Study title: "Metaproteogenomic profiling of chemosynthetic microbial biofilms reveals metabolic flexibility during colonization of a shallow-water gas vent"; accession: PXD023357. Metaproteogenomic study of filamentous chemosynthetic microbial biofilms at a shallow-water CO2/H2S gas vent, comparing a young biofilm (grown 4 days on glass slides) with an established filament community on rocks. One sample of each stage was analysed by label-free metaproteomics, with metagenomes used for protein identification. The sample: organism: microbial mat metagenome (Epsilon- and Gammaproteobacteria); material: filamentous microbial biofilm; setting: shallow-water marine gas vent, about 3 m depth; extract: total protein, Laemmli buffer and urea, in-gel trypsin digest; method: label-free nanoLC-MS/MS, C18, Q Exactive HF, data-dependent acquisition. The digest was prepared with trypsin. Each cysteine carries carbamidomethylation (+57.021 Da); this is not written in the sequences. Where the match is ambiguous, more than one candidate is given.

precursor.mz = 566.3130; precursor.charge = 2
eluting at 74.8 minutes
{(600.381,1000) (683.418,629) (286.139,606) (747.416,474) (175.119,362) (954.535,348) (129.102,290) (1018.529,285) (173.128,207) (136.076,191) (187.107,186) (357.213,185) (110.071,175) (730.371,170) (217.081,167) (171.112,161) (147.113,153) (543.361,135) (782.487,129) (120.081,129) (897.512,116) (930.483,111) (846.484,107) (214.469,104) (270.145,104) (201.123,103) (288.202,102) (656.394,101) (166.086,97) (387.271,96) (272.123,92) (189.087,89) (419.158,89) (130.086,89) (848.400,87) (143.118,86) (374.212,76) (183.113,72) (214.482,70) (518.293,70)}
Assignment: LGDVM[Oxidation]GGVVIR
Confidence: 99%
Modified residues: oxidation on M5
Elemental formula: C48H86N14O15S
Calculated monoisotopic mass: 1130.6118 Da
Cleavages seen: 9 of 10
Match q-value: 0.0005
Measured neutral mass: 1130.611 Da
Assignments:
{(600.381,1000) [y6] (683.418,629) [y7-CH4SO] (286.139,606) [b3] (747.416,474) [y7] (175.119,362) [y1] (954.535,348) [y10-CH4SO] (129.102,290) [n/a] (1018.529,285) [y10] (173.128,207) [n/a] (136.076,191) [n/a] (187.107,186) [n/a] (357.213,185) [n/a] (110.071,175) [n/a] (730.371,170) [n/a] (217.081,167) [n/a] (171.112,161) [b2] (147.113,153) [n/a] (543.361,135) [y5] (782.487,129) [y8-CH4SO] (120.081,129) [n/a] (897.512,116) [y9-CH4SO] (930.483,111) [n/a] (846.484,107) [y8] (214.469,104) [n/a] (270.145,104) [n/a] (201.123,103) [n/a] (288.202,102) [y2] (656.394,101) [n/a] (166.086,97) [n/a] (387.271,96) [y3] (272.123,92) [internal-GDV] (189.087,89) [n/a] (419.158,89) [internal-GDVM[Oxidation]] (130.086,89) [n/a] (848.400,87) [n/a] (143.118,86) [a2] (374.212,76) [y7++] (183.113,72) [n/a] (214.482,70) [n/a] (518.293,70) [n/a]}